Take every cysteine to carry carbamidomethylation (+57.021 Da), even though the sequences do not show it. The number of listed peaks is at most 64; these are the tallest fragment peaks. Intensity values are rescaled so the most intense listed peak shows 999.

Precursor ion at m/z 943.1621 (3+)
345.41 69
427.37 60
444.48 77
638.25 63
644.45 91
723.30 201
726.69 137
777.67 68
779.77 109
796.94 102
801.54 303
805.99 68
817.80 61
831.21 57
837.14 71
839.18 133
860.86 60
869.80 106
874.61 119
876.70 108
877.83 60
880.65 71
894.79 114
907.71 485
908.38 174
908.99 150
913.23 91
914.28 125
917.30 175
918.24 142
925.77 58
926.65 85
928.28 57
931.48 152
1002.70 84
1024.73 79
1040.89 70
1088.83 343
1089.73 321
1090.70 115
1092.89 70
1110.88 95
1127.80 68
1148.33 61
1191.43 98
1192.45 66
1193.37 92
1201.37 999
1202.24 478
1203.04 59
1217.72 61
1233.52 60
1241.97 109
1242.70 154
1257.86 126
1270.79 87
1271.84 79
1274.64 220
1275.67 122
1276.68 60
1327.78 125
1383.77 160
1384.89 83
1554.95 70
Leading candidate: ISILPQKPYN(deam)DIGIGQSQDDSIVGLR
Conf.: 0.90
Mods: deamidation on N10 | Theoretical neutral mass: 2826.4763 Da | Precursor error: -4.2 ppm | Backbone bonds with an ion: 16 of 25 | Taxon: Mus musculus
Assigned peaks: y3 (345.41); y4 (444.48); y6 (644.45); y14^2 (723.30); b14^2 (777.67); y15^2 (779.77); b15-H2O^2 (796.94); y22^3 (801.54); b15^2 (805.99); y16^2 (837.14); y23^3 (839.18); y8 (874.61); y24^3 (876.70); y17^2 (894.79); y9 (1002.70); y19^2 (1024.73); b9 (1040.89); y20^2 (1088.83); b20^2 (1092.89); y22^2 (1201.37); y11 (1217.72); y23^2 (1257.86); b11 or b24^2 (1270.79); y12 (1274.64); y12 13C (1275.67); b12 (1383.77); b12 13C (1384.89)

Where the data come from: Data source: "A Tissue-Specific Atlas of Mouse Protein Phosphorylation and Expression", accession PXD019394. Taxonomy: Mus musculus. Sample details: run type: fraction series; material: brain; extract: whole proteome, in-gel tryptic digest; fraction: 3. Enzyme used for proteolysis: trypsin. How were the spectra acquired? On LTQ Orbitrap, using CID. Fragments were measured at unit resolution, so match them within 0.5 m/z.